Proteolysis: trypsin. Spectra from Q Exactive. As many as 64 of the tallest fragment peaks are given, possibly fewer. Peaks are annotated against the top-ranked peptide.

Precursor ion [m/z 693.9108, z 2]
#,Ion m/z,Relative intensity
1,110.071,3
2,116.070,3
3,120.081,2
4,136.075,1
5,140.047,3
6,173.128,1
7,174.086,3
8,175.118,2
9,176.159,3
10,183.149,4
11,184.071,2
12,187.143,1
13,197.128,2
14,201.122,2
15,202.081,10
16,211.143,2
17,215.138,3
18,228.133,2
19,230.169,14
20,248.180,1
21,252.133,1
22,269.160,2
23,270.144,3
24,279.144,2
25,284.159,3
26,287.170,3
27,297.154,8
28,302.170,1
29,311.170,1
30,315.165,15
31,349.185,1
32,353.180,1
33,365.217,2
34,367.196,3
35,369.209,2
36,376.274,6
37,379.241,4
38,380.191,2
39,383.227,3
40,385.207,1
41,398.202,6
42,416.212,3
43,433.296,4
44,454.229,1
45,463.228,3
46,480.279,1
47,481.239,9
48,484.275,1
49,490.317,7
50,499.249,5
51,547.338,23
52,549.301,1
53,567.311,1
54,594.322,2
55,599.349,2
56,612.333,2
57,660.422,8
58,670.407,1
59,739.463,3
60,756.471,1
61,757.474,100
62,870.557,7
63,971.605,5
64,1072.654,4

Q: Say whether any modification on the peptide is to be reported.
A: Yes, list a TMT 6/10/11-plex tag on K12.

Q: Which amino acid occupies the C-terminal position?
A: K, that is, lysine.

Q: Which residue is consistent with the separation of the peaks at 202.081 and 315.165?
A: The gap comes to 113.084. The residue that fits is leucine or isoleucine (L/I), residue mass 113.084.

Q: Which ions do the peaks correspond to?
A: SL-CO internal = 173.13 | a2 = 174.09 | LP-CO internal = 183.15 | b2-H2O = 184.07 | LT-CO internal = 187.14 | LT-H2O internal = 197.13 | SL internal = 201.12 | b2 = 202.08 | LP internal = 211.14 | LT internal = 215.14 | LGG internal = 228.13 | cleaved tag = 230.17 | SLT-H2O internal = 284.16 | a3 = 287.17 | b3-H2O = 297.15 | SLT internal = 302.17 | b3 = 315.17 | y1 = 376.27 | y6 2+ = 379.24 | b4-H2O = 398.20 | b4 = 416.21 | y2 = 433.30 | y3 = 490.32 | b5-H2O = 499.25 | y4 = 547.34 | b6-H2O = 612.33 | y5 = 660.42 | y6 = 757.47 | y7 = 870.56 | y8 = 971.61 | y9 = 1072.65

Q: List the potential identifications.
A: {"NSLTTLPLGGGK[TMT6plex]": "99%"}